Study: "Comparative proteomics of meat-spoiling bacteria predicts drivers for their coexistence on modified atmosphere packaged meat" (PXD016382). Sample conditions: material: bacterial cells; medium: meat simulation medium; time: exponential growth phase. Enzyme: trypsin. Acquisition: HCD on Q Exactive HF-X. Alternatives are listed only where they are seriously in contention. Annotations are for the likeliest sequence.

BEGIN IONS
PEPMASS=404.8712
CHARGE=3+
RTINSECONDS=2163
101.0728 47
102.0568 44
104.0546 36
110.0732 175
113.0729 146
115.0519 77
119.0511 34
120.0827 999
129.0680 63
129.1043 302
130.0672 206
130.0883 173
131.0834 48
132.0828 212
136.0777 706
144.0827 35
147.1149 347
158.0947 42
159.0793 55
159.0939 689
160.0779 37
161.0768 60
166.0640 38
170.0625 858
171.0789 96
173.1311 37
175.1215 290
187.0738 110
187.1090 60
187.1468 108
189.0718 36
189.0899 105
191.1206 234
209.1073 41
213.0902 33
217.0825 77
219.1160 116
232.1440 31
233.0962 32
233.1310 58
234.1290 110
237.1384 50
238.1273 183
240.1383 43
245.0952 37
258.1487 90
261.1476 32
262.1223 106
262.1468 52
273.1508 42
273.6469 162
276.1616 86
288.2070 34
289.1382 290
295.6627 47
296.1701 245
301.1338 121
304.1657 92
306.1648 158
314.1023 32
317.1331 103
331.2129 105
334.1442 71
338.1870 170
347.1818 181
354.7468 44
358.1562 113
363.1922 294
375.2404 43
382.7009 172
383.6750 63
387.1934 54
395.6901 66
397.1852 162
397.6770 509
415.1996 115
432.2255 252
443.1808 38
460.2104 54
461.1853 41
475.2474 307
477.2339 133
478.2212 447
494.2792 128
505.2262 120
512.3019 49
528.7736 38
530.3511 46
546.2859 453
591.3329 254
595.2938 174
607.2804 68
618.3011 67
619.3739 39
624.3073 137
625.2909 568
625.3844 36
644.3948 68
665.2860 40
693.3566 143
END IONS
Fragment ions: y1+ (175.1215) | y2+ (304.1657) | y3+ (432.2255) | y4+ (595.2938) | b2+ (301.1338) | b3+ (358.1562) | b4+ (505.2262) | y1-NH3+ (158.0947) | y3-NH3+ (415.1996) | a4+ (477.2339) | Imm-Q (101.0728) | Imm-E (102.0568) | Imm-H (110.0732) | Imm-F (120.0827) | Imm-Y (136.0777)
Rank 1: YHGFIYQER
Chance of being right: 99%
Next best: n/a
Modifications: none
Elemental formula: C57H77N15O15
Monoisotopic mass: 1211.5724 Da
Backbone bonds with an ion: 7 of 8
Measured neutral mass: 1211.592 Da
Stretches of unproven order: Y1-H2